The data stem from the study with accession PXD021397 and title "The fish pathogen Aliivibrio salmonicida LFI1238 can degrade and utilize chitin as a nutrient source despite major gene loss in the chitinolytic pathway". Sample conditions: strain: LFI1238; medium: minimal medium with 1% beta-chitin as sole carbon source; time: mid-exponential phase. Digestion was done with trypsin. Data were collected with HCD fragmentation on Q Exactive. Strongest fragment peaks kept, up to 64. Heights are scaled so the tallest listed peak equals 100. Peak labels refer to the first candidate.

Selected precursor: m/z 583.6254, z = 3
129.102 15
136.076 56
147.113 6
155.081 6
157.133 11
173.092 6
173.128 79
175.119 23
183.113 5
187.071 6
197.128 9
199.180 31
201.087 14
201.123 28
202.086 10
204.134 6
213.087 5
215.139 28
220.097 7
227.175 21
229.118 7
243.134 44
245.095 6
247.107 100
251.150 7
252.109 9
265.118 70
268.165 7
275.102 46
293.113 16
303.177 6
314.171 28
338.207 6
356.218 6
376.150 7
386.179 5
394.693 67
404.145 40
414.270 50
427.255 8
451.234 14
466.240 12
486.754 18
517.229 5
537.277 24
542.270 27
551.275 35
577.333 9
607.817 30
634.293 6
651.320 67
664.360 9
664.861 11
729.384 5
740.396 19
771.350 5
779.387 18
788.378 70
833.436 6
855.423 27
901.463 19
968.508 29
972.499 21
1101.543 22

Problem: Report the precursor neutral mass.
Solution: Subtract 1.00728 from the m/z and multiply the result by 3: 1747.854 Da.

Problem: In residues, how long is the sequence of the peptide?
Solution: The peptide has 14 residues.

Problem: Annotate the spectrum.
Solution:
m/z 175.119: y1
m/z 303.177: y2
m/z 466.240: y3
m/z 537.277: y4
m/z 651.320: y5
m/z 788.378: y6
m/z 394.693: y6++
m/z 901.463: y7
m/z 451.234: y7++
m/z 972.499: y8
m/z 486.754: y8++
m/z 1101.543: y9
m/z 551.275: y9++
m/z 607.817: y10++
m/z 664.360: y11++
m/z 293.113: b2
m/z 634.293: y5-NH3
m/z 771.350: y6-NH3
m/z 386.179: y6-NH3++
m/z 542.270: y9-H2O++
m/z 275.102: b2-H2O
m/z 404.145: b3-H2O
m/z 517.229: b4-H2O
m/z 265.118: a2
m/z 173.092: internal EA-CO
m/z 199.180: internal LI-CO
m/z 201.087: internal EA
m/z 215.139: internal EL-CO
m/z 227.175: internal LI
m/z 243.134: internal EL
m/z 251.150: internal IH
m/z 252.109: internal HN
m/z 314.171: internal IEA
m/z 338.207: internal ELI-H2O
m/z 356.218: internal ELI
m/z 427.255: internal LIEA
m/z 136.076: Y immonium
m/z 664.861: y11++ isotope

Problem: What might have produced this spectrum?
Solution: EYELIEAIHNAYQR, 99%